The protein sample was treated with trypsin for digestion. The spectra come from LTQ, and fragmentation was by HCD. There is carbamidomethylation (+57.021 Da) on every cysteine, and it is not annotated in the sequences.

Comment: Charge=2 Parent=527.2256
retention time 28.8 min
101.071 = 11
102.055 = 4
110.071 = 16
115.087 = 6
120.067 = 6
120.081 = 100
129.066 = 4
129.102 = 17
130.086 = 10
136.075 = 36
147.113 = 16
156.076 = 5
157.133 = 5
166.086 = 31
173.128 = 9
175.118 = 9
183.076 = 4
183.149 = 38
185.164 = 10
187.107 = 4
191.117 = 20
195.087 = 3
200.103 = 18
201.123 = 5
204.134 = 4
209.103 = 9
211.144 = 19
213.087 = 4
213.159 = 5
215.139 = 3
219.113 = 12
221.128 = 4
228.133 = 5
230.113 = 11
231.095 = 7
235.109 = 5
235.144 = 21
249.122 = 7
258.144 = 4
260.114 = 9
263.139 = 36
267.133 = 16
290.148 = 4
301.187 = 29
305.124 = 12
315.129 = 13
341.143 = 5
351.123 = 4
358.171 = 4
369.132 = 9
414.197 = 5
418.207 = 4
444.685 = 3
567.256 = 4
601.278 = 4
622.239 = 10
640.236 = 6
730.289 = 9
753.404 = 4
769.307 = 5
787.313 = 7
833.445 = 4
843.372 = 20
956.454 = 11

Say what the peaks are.
166.086 is y1, 267.133 is y2, 414.197 is y3, 209.103 is b2, 369.132 is b3, 787.313 is b7, 444.685 is b8^2+, 249.122 is y2-18, 351.123 is b3-18, 622.239 is b6-18, 769.307 is b7-18, 341.143 is a3, 110.071 is immonium H, 120.081 is immonium F

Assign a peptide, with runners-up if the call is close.
#1 HACPSSFTF 99%

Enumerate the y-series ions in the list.
y1, y2 and y3.

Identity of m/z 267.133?
It is y2 at m/z 267.133: the last 2 residues (TF), charge 1+.

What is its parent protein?
Pathogenesis-related thaumatin superfamily protein (At2g28790, A0A1P8B068), residues 243 to 251 (other genes whose proteins hold it: 2).